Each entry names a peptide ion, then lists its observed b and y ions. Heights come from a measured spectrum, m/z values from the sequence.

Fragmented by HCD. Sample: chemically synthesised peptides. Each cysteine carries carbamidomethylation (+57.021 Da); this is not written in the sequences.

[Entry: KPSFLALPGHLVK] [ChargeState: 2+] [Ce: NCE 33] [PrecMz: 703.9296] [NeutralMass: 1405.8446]
1) 147.113[16] (y1)
2) 226.155[43] (b2)
3) 246.181[22] (y2)
4) 313.187[4] (b3)
5) 359.265[13] (y3)
6) 460.255[6] (b4)
7) 496.324[7] (y4)
8) 524.801[83] (b10++)
9) 553.346[4] (y5)
10) 573.340[15] (b5)
11) 581.343[39] (b11++)
12) 630.877[14] (b12++)
13) 639.882[11] (y12++)
14) 644.377[12] (b6)
15) 650.398[100] (y6)
16) 757.461[35] (b7)
17) 763.482[23] (y7)
18) 834.520[36] (y8)
19) 911.535[22] (b9)
20) 947.604[22] (y9)
21) 1048.594[12] (b10)
22) 1094.672[17] (y10)
23) 1161.678[6] (b11)
24) 1181.704[30] (y11)
25) 1260.746[4] (b12)
26) 1278.757[28] (y12)

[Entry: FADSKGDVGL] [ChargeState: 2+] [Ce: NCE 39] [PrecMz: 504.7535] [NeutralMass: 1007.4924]
1) 132.102[100] (y1)
2) 189.123[83] (y2)
3) 219.113[65] (b2)
4) 288.192[5] (y3)
5) 334.140[21] (b3)
6) 361.161[3] (b7++)
7) 421.172[7] (b4)
8) 431.219[3] (y9++)
9) 549.267[4] (b5)
10) 588.335[16] (y6)
11) 606.288[5] (b6)
12) 675.367[19] (y7)
13) 721.315[19] (b7)
14) 790.394[23] (y8)
15) 820.384[2] (b8)
16) 861.431[16] (y9)
17) 877.405[2] (b9)

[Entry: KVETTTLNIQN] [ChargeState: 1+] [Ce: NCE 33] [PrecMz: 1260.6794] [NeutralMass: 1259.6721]
1) 261.119[20] (y2)
2) 357.213[20] (b3)
3) 374.203[7] (y3)
4) 458.261[21] (b4)
5) 488.246[7] (y4)
6) 559.309[29] (b5)
7) 601.330[7] (y5)
8) 660.356[47] (b6)
9) 773.440[99] (b7)
10) 887.483[100] (b8)
11) 1000.567[83] (b9)
12) 1128.626[38] (b10)

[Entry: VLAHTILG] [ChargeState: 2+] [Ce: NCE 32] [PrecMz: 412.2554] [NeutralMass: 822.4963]
1) 189.123[62] (y2)
2) 213.160[23] (b2)
3) 261.655[12] (b5++)
4) 284.197[2] (b3)
5) 318.197[2] (b6++)
6) 403.255[1] (y4)
7) 421.256[29] (b4)
8) 522.303[100] (b5)
9) 540.314[6] (y5)
10) 611.351[8] (y6)
11) 635.388[50] (b6)
12) 724.435[5] (y7)
13) 748.472[1] (b7)

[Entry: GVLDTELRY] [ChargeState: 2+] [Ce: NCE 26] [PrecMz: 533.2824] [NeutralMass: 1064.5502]
1) 157.097[37] (b2)
2) 182.081[25] (y1)
3) 270.181[18] (b3)
4) 338.182[7] (y2)
5) 341.182[3] (y5++)
6) 385.208[7] (b4)
7) 442.745[4] (b8++)
8) 451.266[14] (y3)
9) 455.237[38] (y7++)
10) 486.256[4] (b5)
11) 504.772[3] (y8++)
12) 580.309[17] (y4)
13) 615.298[4] (b6)
14) 681.357[55] (y5)
15) 728.383[6] (b7)
16) 796.384[100] (y6)
17) 884.484[8] (b8)
18) 909.468[87] (y7)

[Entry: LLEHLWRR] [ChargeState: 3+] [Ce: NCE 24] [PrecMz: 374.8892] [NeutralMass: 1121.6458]
1) 175.119[5] (y1)
2) 227.175[5] (b2)
3) 315.695[1] (y4++)
4) 384.225[19] (y5++)
5) 448.746[85] (y6++)
6) 505.288[100] (y7++)
7) 517.299[1] (y3)
8) 630.383[1] (y4)